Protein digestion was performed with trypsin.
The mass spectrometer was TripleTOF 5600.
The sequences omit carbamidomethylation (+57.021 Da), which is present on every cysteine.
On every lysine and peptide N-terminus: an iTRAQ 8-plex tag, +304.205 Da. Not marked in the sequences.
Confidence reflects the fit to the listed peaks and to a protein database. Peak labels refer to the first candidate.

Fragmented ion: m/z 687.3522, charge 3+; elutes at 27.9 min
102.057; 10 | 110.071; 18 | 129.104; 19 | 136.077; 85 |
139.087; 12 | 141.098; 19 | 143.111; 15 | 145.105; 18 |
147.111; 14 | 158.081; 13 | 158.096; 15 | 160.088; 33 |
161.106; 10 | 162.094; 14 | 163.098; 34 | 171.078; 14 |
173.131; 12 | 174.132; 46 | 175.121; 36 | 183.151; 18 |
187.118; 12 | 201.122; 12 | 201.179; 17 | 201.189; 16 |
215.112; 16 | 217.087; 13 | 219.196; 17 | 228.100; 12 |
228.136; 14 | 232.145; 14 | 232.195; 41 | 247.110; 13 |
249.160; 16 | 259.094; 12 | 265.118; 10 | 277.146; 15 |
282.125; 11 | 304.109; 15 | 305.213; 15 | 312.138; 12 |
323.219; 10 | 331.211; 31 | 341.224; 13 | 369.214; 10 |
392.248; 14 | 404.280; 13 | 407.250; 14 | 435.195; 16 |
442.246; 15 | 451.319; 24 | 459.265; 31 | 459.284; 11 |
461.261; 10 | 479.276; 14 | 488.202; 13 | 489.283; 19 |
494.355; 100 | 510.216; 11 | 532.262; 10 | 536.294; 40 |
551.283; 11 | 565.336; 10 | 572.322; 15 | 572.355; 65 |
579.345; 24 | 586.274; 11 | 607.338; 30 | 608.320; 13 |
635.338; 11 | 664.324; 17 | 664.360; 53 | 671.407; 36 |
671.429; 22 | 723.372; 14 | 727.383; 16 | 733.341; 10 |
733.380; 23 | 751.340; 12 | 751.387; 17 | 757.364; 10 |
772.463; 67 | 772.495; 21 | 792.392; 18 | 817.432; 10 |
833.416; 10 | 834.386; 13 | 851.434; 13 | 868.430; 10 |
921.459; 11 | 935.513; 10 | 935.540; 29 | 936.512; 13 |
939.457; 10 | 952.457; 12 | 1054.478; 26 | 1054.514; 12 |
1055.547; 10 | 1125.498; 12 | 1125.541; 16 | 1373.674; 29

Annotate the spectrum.
imm. Y at 136.08; y7 at 772.46; y5 at 572.36; b5 at 664.36; b3 at 536.29; y1 at 175.12; y3 at 331.21; y4 at 459.27; b4 at 607.34; y8 at 935.54; b9 at 1054.48; a4 at 579.35; b6-H2O at 733.38; y6 at 671.43; b6 at 751.39; y2-NH3 at 215.11; b10 at 1125.54; y14++ at 727.38; y1-NH3 at 158.10; intact tag at 305.21; y4-NH3 at 442.25; b1 at 392.25; y2 at 232.15; b2 at 479.28; b8-H2O at 921.46; b2-H2O at 461.26; b8 at 939.46

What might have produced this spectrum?
SSGAGSTSDAYTVIQVGR
Confidence in the match: 0.99
Alternative assignments: -